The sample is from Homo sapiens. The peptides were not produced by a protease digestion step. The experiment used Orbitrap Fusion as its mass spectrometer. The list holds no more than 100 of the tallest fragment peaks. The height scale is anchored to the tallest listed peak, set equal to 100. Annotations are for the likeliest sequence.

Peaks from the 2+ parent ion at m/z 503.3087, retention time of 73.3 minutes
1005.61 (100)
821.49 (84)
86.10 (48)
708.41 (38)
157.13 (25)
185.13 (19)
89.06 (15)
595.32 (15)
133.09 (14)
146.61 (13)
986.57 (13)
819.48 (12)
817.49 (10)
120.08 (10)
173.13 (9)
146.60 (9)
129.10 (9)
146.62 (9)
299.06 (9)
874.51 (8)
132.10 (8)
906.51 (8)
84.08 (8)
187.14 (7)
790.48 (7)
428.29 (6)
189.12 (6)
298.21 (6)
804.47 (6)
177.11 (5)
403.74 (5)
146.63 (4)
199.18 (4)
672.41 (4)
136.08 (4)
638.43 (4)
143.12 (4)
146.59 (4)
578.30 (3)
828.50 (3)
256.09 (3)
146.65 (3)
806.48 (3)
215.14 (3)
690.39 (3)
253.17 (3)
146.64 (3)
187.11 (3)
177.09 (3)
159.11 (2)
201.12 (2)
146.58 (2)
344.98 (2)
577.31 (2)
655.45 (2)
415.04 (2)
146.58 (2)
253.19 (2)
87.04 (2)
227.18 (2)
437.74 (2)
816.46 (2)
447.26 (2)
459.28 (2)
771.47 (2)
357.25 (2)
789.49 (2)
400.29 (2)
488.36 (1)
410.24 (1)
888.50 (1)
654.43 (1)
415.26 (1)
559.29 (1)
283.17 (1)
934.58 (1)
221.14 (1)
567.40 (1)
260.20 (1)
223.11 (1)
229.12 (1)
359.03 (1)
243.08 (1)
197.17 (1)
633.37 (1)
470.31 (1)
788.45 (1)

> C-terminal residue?
Leucine or isoleucine (L/I)

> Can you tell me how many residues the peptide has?
9 residues.

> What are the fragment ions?
132.10 → y1
189.12 → y2
595.32 → y5
708.41 → y6
821.49 → y7
934.58 → y8
185.13 → b2
298.21 → b3
567.40 → b5
654.43 → b6
817.49 → b7
874.51 → b8
577.31 → y5-H2O
578.30 → y5-NH3
690.39 → y6-H2O
804.47 → y7-NH3
459.28 → y8-NH3++
157.13 → a2
199.18 → internal LL-CO
227.18 → internal LL
470.31 → internal LIRS
86.10 → imm(L/I)
136.08 → imm(Y)

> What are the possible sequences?
ALLIRSYGL - 99%

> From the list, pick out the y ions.
y1, y2, y5, y6, y7 and y8.

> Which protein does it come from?
Phosphatidylserine synthase 1 (PTDSS1, P48651), residues 180 to 188.

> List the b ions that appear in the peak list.
b2, b3, b5, b6, b7 and b8.

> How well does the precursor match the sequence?
The m/z should be 503.3082 in theory, so the error is +1.0 ppm.